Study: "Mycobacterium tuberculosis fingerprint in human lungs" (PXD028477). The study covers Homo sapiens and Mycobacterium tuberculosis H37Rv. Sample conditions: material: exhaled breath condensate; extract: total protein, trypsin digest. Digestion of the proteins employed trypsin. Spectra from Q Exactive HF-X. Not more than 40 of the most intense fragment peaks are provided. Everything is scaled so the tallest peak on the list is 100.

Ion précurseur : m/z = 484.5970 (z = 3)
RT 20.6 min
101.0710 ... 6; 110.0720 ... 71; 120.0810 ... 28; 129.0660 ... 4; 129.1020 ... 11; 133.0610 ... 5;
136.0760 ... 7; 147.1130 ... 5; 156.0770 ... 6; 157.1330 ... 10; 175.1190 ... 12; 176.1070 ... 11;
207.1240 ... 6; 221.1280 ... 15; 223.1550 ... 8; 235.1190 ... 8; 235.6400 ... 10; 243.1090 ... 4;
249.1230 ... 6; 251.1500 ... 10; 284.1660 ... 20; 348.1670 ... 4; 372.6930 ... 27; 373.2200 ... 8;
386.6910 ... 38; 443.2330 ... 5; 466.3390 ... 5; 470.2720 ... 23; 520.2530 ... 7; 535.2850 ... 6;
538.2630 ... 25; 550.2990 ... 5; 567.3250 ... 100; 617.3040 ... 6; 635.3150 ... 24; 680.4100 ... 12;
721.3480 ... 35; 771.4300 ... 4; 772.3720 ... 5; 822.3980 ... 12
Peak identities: 175.1190 = y1 +R, 373.2200 = y3 +PT, 470.2720 = y4 +P, 235.6400 = y4^2, 567.3250 = y5 +P, 284.1660 = y5^2, 680.4100 = y6 +L, 251.1500 = b2 +HL, 538.2630 = b5 +DTA, 635.3150 = b6 +P, 772.3720 = b7 +H, 386.6910 = b7^2, 443.2330 = b8^2 +L, 550.2990 = y5-NH3, 348.1670 = b3-H2O, 520.2530 = b5-H2O, 617.3040 = b6-H2O, 223.1550 = a2, 207.1240 = int(PH-CO), 235.1190 = int(PH), 110.0720 = imm. H
Call: HLDTAPHLPPPTR
Match probability: 99%
PTMs: none
Elemental formula: C65H102N20O18
Precursor error: +0.7 ppm
Bonds covered: 8 of 12
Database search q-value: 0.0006
From protein: Alkyl hydroperoxide reductase Rv2159c (Rv2159c, O06218)
Position in protein: 230-242
Order not fixed by the main ion series: H1-L2, D3-A5, P11-T12